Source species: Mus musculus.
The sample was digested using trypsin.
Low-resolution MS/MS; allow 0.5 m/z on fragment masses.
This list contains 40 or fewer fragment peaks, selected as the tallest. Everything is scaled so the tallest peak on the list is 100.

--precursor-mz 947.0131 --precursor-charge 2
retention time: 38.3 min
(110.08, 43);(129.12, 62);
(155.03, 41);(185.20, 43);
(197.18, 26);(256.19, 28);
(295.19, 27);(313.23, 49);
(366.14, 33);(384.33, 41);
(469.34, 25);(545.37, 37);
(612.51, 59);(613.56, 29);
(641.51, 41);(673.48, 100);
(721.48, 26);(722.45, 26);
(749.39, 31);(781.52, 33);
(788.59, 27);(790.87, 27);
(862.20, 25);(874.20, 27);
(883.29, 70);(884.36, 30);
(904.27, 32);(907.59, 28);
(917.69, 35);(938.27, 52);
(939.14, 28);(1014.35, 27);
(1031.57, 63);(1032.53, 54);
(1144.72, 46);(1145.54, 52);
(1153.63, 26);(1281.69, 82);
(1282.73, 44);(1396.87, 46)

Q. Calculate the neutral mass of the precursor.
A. The m/z less the proton mass (1.00728), all multiplied by 2, is 1892.012 Da.

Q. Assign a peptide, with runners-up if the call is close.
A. {"KALAIDHLNEDQLREK": "confident"}

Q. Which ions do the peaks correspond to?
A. {"673.48": "y5", "1281.69": "y10", "883.29": "y15 2+", "1031.57": "y8", "129.12": "y1-H2O", "612.51": "b6", "938.27": "precursor-H2O 2+", "313.23": "b3", "1144.72": "y9", "1396.87": "y11", "1282.73": "y10 isotope", "110.08": "immonium H", "384.33": "b4", "641.51": "y10 2+", "545.37": "y4", "917.69": "y7", "749.39": "b7", "613.56": "b6 isotope", "790.87": "y13 2+", "788.59": "y6", "874.20": "b15 2+ or y15-H2O 2+", "295.19": "b3-H2O", "721.48": "a7", "469.34": "a5"}

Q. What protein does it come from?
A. Troponin T, cardiac muscle (Tnnt2, P50752), residues 230 to 245.

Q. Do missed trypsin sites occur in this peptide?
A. The sequence shows 2: after K1 and R14.